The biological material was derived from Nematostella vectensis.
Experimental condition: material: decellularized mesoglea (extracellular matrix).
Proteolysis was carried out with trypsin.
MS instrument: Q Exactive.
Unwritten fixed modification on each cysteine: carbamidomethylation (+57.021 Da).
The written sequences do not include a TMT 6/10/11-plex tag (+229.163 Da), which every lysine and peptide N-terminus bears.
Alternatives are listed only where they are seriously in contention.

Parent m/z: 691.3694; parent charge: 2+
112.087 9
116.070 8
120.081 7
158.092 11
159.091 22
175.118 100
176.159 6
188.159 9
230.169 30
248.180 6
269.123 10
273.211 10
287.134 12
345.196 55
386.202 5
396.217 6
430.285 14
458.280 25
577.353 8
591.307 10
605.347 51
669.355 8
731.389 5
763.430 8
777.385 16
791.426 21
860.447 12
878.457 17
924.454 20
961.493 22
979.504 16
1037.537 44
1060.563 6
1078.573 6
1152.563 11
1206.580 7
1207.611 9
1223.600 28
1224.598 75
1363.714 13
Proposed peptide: DLFWSTVER
Posterior probability: 0.99
Could also be: none
Modifications: only the fixed ones
Elemental formula: C61[13C]4H97N14[15N]O18
Theoretical neutral mass: 1380.7241 Da
Precursor mass error: +0.1 ppm
Share of listed intensity explained: 73%
Stretches of unproven order: none
Fragment assignments: 112.09 is Imm-R-NH3; 120.08 is Imm-F; 158.09 is y(1)-NH3; 159.09 is Imm-W; 175.12 is y(1); 230.17 is intact tag; 287.13 is y(2)-NH3; 345.20 is b(1); 386.20 is y(3)-NH3; 430.29 is a(2); 458.28 is b(2); 577.35 is a(3); 591.31 is y(5); 605.35 is b(3); 763.43 is a(4); 777.39 is y(6); 791.43 is b(4); 860.45 is b(5)-H2O; 878.46 is b(5); 924.45 is y(7); 961.49 is b(6)-H2O; 979.50 is b(6); 1037.54 is y(8); 1060.56 is b(7)-H2O; 1078.57 is b(7); 1207.61 is b(8)